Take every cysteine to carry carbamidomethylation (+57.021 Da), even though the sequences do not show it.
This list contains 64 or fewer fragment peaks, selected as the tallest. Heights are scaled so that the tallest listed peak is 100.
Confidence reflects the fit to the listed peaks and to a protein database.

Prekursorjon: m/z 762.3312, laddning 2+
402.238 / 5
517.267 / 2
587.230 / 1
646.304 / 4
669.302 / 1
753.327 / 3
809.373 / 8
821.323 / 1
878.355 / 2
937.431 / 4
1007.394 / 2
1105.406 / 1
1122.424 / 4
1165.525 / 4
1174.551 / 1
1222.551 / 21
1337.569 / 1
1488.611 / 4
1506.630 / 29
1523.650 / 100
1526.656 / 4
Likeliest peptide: WDGPMQYEDPTGK
How sure: confident, 99%
Modified residues: none | Chemical formula: C67H94N16O23S | Calculated monoisotopic mass: 1522.6398 Da | Precursor mass error: +5.2 ppm | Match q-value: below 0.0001 | Order taken from the database: P4-M5, P10-K13
Annotation:
y4+	402.238
y5+	517.267
b5+	587.230
y6+	646.304
y12++	669.302
parent-H2O++	753.327
y7+	809.373
b7+	878.355
y8+	937.431
b8+	1007.394
b9-NH3+	1105.406
b9+	1122.424
y10+	1165.525
y11+	1222.551
y12+	1337.569
parent+	1523.650

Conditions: Derived from Phytophthora nicotianae. Sample details: material: zoospore flagella membrane fraction; time: zoospore stage; medium: V8 liquid medium, then 2% water agar for 7 days, zoospores released in water; extract: membrane-enriched (Mem-PER), SDS-PAGE gel band in-gel tryptic digest. The digestion used trypsin. Note that the instrument was timsTOF Pro.